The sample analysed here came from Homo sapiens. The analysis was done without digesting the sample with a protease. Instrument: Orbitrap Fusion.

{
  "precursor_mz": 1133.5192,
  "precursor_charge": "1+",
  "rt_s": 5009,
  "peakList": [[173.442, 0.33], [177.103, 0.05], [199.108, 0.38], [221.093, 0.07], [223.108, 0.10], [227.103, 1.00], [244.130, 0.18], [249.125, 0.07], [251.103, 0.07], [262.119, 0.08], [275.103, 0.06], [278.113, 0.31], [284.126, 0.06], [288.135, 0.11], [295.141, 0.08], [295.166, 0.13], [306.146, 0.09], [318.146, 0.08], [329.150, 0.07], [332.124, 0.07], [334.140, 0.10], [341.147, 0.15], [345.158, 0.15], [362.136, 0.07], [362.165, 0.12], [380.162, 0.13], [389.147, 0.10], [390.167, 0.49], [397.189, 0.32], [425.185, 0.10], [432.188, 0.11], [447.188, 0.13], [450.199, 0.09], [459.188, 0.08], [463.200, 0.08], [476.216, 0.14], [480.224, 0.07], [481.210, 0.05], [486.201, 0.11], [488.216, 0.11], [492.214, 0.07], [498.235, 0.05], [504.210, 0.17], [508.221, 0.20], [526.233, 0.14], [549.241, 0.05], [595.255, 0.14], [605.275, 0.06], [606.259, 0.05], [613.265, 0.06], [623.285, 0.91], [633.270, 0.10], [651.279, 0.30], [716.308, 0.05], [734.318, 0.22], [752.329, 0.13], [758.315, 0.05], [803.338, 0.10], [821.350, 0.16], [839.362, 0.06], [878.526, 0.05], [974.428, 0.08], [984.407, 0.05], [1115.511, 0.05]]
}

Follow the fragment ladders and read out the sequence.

At charge 1+, a precursor m/z of 1133.5192 gives a neutral mass of 1132.512 Da.

b ladder, read from the N-terminal end, beginning with a proton (1.007):
b2 227.103: +226.096 = possibly E + P
b3 390.167: +163.064 = Y
b4 447.188: +57.021 = G
b5 504.210: +57.022 = G
b6 651.279: +147.069 = F
b7 752.329: +101.050 = T
b8 839.362: +87.033 = S
MH+ - H2O - last b ion: 276.15 = possibly L/I + Y

Partial sequence: [226.096 Da]YGGFTS[276.15 Da].

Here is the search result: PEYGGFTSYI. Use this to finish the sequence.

- PE: calculated 226.095, observed 226.096
- YI: calculated 276.147, observed 276.15
Total: 1132.508 Da calculated, 1132.512 Da from the precursor.

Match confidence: 0.99
Fragment ions: {"199.108": "a2", "227.103": "b2", "262.119": "internal GGF", "278.113": "internal YGG", "288.135": "internal GFT-H2O", "295.166": "y2", "306.146": "internal GFT", "390.167": "b3", "425.185": "internal YGGF", "447.188": "b4", "476.216": "a5", "486.201": "b5-H2O", "504.210": "b5", "623.285": "a6", "633.270": "b6-H2O", "651.279": "b6", "734.318": "b7-H2O", "752.329": "b7", "821.350": "b8-H2O", "839.362": "b8", "984.407": "b9-H2O", "1115.511": "p-H2O"}